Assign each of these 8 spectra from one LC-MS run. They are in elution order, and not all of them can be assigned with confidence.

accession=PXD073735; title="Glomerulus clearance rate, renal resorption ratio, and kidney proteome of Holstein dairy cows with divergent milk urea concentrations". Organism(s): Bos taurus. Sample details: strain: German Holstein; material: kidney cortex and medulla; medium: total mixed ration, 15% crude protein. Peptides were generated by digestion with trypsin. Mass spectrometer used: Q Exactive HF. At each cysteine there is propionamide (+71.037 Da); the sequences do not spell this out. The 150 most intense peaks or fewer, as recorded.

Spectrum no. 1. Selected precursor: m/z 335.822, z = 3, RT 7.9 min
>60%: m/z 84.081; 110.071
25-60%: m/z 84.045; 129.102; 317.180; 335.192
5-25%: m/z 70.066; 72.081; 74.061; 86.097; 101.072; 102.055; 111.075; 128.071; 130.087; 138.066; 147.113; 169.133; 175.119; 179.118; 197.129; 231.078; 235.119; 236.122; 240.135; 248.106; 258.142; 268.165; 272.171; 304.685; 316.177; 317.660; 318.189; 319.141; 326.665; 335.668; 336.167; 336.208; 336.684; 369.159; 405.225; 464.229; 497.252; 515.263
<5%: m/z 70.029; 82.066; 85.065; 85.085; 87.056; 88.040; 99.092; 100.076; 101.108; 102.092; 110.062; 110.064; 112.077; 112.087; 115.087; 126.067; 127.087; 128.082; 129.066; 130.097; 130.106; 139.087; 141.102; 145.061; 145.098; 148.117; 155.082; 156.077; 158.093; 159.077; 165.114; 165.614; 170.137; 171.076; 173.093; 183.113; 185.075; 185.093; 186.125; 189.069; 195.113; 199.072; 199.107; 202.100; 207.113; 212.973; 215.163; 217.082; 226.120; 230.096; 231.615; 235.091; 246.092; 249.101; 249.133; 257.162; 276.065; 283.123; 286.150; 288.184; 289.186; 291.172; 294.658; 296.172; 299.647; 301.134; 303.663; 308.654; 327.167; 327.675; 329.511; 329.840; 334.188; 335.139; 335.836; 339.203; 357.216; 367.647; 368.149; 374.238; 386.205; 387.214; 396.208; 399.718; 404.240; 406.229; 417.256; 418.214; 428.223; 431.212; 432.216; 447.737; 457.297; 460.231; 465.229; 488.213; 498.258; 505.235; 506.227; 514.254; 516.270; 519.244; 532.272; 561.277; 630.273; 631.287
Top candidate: no reliable match

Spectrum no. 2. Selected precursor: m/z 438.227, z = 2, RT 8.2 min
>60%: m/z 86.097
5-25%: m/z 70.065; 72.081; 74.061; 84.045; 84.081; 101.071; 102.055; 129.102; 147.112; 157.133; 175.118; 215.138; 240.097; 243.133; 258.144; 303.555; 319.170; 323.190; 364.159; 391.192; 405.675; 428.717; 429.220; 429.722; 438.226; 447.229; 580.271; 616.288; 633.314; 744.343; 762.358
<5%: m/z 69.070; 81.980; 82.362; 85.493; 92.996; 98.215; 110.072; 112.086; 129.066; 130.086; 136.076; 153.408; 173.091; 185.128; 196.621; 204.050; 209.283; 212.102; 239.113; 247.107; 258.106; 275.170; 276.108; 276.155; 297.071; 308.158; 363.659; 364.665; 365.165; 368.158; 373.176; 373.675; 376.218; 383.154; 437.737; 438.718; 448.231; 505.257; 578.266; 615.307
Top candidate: IEQETQK (confident, 98%)
Molecular formula: C36H62N10O15; Explained intensity: 61%
Fragment matches:
- 74.061: imm. T
- 84.045: imm. E-18
- 84.081: imm. K-17
- 86.097: imm. L/I
- 101.071: imm. Q
- 102.055: imm. E
- 129.102: y1-18
- 130.086: y1-17
- 147.112: y1
- 215.138: a2
- 240.097: int. EQ-18
- 243.133: b2
- 258.106: int. EQ
- 258.144: y2-17
- 275.170: y2
- 308.158: y5-18^2
- 376.218: y3
- 429.220: prec-18^2
- 429.722: prec-18^2 iso1
- 438.226: prec^2
- 505.257: y4
- 615.307: y5-18
- 616.288: y5-17
- 633.314: y5
- 744.343: y6-18
- 762.358: y6

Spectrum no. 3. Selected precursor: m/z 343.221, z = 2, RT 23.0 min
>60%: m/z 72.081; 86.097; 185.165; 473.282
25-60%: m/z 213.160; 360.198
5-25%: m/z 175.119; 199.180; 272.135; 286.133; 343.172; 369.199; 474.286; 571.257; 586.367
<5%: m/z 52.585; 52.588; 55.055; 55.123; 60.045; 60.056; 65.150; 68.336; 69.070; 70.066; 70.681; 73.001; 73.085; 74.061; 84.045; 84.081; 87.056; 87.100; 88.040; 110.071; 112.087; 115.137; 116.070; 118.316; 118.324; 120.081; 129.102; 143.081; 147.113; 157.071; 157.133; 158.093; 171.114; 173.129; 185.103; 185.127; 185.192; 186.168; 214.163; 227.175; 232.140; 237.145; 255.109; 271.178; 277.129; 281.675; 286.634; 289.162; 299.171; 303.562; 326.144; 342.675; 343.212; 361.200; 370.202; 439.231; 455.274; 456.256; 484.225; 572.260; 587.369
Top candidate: VLALGGR (tentative, 60%)
Fragment matches:
- 72.081: imm. V
- 73.085: imm. V iso1
- 86.097: imm. L/I
- 87.100: imm. L/I iso1
- 112.087: imm. R-17
- 157.133: int. LA-28
- 158.093: y1-17
- 171.114: int. LG
- 175.119: y1
- 185.127: int. LA
- 185.165: a2
- 186.168: a2 iso1
- 213.160: b2
- 214.163: b2 iso1
- 232.140: y2
- 237.145: y5^2
- 272.135: y3-17
- 289.162: y3
- 299.171: int. ALGG
- 456.256: y5-17
- 473.282: y5
- 474.286: y5 iso1
- 586.367: y6
- 587.369: y6 iso1

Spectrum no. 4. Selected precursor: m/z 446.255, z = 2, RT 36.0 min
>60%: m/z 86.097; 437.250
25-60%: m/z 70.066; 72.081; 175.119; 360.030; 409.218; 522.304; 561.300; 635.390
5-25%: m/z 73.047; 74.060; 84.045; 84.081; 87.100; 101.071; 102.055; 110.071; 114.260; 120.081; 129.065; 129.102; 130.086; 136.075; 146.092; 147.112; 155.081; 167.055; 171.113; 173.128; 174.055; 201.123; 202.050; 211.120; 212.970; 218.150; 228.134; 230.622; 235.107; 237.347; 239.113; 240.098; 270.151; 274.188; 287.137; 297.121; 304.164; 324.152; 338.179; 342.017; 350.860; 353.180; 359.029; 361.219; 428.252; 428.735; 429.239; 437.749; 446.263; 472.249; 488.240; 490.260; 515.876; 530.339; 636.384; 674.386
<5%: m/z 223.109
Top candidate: QQLLAYR (fairly confident, 90%)
Molecular formula: C40H66N12O11; Explained intensity: 39%
Fragment matches:
- 84.045: imm. Q-17
- 86.097: imm. L/I
- 87.100: imm. L/I iso1
- 101.071: a1
- 136.075: imm. Y
- 175.119: y1
- 239.113: b2-18
- 240.098: b2-17
- 338.179: y2
- 353.180: b3-17
- 409.218: y3
- 437.250: prec-18^2
- 437.749: prec-18^2 iso1
- 522.304: y4
- 635.390: y5

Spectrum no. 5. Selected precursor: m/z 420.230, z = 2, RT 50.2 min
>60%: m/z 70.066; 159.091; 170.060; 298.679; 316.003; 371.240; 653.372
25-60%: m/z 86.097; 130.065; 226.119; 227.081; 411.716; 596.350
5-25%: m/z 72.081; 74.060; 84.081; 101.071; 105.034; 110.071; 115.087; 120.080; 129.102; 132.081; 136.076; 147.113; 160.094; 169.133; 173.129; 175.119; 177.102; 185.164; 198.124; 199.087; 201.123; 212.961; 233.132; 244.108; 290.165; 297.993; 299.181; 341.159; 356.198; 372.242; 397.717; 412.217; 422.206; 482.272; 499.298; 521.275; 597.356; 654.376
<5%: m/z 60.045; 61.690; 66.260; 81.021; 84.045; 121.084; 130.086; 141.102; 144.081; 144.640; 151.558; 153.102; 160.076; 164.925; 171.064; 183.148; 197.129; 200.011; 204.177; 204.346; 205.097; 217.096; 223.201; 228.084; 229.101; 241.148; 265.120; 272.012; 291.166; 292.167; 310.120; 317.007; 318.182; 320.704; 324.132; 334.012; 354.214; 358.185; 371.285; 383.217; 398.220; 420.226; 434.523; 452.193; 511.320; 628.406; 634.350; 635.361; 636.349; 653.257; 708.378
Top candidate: no reliable match

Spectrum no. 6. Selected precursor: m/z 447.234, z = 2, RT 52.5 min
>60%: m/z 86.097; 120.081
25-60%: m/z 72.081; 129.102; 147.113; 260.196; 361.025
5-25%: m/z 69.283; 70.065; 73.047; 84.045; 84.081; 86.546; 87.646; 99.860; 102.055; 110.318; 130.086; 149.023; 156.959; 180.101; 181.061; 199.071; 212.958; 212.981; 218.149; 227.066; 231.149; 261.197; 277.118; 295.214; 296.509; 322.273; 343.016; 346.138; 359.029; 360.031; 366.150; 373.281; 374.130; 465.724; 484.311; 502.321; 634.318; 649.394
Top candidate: EDFEIIK (fairly confident, 85%); else EDFEILK (doubtful, 5%)
Leucine and isoleucine cannot be told apart here.
Molecular formula: C41H64N8O14; Explained intensity: 57%
Fragment matches, assuming the first:
- 84.045: imm. E-18
- 84.081: imm. K-17
- 86.097: imm. L/I
- 102.055: a1
- 120.081: imm. F
- 129.102: y1-18
- 130.086: y1-17
- 147.113: y1
- 227.066: b2-18
- 260.196: y2
- 261.197: y2 iso1
- 277.118: int. FE
- 373.281: y3
- 374.130: b3-18
- 484.311: y4-18
- 502.321: y4
- 649.394: y5

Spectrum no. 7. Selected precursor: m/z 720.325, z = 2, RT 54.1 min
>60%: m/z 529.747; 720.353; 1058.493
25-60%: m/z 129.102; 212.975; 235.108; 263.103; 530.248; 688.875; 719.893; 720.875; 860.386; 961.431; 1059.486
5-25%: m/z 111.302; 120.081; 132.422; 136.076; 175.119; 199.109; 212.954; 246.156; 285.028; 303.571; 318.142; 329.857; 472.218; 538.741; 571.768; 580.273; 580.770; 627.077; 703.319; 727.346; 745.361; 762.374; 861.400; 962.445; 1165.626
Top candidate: no peptide assigned

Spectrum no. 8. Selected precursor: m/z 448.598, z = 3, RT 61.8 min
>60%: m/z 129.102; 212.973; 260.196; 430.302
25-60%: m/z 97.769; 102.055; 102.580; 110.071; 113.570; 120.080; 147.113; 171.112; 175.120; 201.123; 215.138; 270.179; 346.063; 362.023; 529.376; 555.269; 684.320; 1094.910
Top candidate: no peptide assigned